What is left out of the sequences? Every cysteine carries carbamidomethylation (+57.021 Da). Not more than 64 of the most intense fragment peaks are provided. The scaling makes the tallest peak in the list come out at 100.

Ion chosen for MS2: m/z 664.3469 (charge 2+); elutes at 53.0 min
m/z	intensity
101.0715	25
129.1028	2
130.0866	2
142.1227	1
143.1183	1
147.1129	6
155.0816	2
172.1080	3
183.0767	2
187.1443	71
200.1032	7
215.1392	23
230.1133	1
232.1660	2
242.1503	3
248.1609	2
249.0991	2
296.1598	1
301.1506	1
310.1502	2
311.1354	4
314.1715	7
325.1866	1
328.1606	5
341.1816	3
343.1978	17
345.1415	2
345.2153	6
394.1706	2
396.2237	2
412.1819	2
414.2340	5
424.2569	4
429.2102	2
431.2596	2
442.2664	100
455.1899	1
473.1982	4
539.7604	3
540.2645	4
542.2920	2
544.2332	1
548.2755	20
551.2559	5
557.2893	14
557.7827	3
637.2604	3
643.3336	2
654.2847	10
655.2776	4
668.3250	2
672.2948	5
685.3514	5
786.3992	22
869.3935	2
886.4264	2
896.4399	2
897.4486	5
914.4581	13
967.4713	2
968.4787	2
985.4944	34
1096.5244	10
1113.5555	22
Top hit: TIQAQTQDPPTK
Probability correct: 99%
Other contenders: none found
Modifications: none
Mass error: +1.0 ppm
Protein: Meiotic sister-chromatid recombination protein 3 (MSC3, Q05812)
Organism: Saccharomyces cerevisiae
Measured neutral mass: 1326.679 Da
Order taken from the database: T1-I2
Annotated peaks: [(101.0715, "Imm-Q"), (129.1028, "y1-H2O"), (130.0866, "y1-NH3"), (147.1129, "y1"), (172.1080, "int QA-CO"), (187.1443, "a2"), (200.1032, "int QA"), (215.1392, "b2"), (230.1133, "int QT"), (242.1503, "int IQ"), (248.1609, "y2"), (296.1598, "int PPT"), (301.1506, "int AQT"), (325.1866, "b3-H2O"), (328.1606, "int QAQ"), (343.1978, "b3"), (345.1415, "int TQD"), (345.2153, "y3"), (396.2237, "b4-H2O"), (414.2340, "b4"), (424.2569, "y4-H2O"), (429.2102, "int QAQT"), (442.2664, "y4"), (473.1982, "int QTQD"), (540.2645, "y5-NH3"), (542.2920, "b5"), (548.2755, "y10-H2O 2+"), (557.2893, "y5"), (668.3250, "y6-NH3"), (685.3514, "y6"), (786.3992, "y7"), (869.3935, "b8-NH3"), (886.4264, "b8"), (896.4399, "y8-H2O"), (914.4581, "y8"), (985.4944, "y9"), (1096.5244, "y10-NH3"), (1113.5555, "y10")]

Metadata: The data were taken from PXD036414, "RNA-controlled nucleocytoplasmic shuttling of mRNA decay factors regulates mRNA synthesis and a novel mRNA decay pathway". In terms of species, the sample is from Saccharomyces cerevisiae. Sample details: treatment: anti-FLAG pull-down (bait Xrn1-FLAG); extract: SDS-PAGE in-gel tryptic digest. Digestion enzyme: trypsin. The instrument was Q Exactive, and the fragmentation method was HCD.